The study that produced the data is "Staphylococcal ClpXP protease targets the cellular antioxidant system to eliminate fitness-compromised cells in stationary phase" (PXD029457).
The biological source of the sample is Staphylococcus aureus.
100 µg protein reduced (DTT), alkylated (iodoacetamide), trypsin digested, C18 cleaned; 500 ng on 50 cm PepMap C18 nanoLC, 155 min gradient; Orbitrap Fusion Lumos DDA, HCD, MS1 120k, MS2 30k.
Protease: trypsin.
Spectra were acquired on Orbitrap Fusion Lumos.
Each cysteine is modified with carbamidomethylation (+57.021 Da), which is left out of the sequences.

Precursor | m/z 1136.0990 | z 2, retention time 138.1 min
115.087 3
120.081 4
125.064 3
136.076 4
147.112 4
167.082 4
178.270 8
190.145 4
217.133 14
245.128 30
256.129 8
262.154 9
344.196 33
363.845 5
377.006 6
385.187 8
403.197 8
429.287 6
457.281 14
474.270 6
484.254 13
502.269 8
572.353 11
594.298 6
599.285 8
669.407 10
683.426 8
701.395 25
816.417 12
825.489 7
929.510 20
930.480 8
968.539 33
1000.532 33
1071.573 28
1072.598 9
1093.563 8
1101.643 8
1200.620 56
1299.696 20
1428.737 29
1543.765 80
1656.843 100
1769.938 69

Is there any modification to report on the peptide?
No, none.

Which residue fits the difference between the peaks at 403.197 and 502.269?
Peak-to-peak difference 99.072; matches valine (V), residue mass 99.068.

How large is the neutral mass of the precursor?
From (m/z − 1.00728) × 2 we get 2270.183 Da.

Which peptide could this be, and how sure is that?
SAPFVILDEVEAALDEANVIR
ID confidence: 99%
Next best: -

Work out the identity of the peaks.
120.081 [immonium F] | 217.133 [internal PF-CO] | 245.128 [internal PF] | 256.129 [b3] | 344.196 [internal PFV] | 385.187 [b4-H2O] | 403.197 [b4] | 457.281 [internal PFVI] | 474.270 [a5] | 484.254 [b5-H2O] | 502.269 [b5] | 572.353 [y5] | 701.395 [y6] | 816.417 [y7] | 929.510 [y8] | 1000.532 [y9] | 1071.573 [b10] | 1200.620 [b11] | 1299.696 [y12] | 1428.737 [y13] | 1543.765 [y14] | 1656.843 [y15] | 1769.938 [y16]

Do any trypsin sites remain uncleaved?
No missed cleavages.

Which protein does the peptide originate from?
Chromosome partition protein Smc (smc, A0AAN1ZNG0), residues 1109 to 1129 (not unique: other genes encoding it, 4).